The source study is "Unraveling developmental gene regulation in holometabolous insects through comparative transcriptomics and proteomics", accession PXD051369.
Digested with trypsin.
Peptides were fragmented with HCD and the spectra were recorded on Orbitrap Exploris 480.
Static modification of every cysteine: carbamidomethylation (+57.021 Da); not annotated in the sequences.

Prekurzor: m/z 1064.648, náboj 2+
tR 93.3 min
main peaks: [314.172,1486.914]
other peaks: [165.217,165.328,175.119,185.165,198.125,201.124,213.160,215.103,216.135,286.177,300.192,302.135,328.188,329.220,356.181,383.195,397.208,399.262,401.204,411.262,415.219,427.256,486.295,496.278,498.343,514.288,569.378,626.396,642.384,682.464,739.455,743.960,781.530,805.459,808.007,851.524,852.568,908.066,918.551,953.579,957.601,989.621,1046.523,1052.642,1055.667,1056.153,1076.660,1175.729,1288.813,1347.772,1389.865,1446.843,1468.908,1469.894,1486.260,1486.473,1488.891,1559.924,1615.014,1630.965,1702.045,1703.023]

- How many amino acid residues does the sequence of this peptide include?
  Peptide length = 20 residues.

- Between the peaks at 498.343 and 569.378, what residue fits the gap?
  The step is 71.035; alanine (A) has residue mass 71.037 and matches it.

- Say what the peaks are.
  y1 (175.12); y4 (498.34); y5 (569.38); y6 (682.46); y7 (781.53); y8 (852.57); y9 (989.62); y10 (1076.66); y11 (1175.73); y12 (1288.81); y13 (1389.87); y14 (1486.91); y14++ (743.96); y15 (1615.01); y15++ (808.01); y16 (1702.05); y16++ (851.52); y17++ (908.07); y18++ (957.60); b2 (215.10); b3 (314.17); b4 (427.26); b5 (514.29); b6 (642.38); b10 (1052.64); b13 (1347.77); b14 (1446.84); b15 (1559.92); b16 (1630.97); y14-H2O (1468.91); y14-NH3 (1469.89); b5-H2O (496.28); a3 (286.18); a4 (399.26); a5 (486.30); internal VI-CO (185.17); internal SK-H2O (198.13); internal IS (201.12); internal VI (213.16); internal SK (216.14); internal VIS (300.19); internal DVI (328.19); internal ISK (329.22); internal PTLV (411.26); internal DVIS (415.22)

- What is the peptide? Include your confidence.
  VDVISKPTLVSHAVIAPILR
Est. probability: 99%
Alternative assignments: none found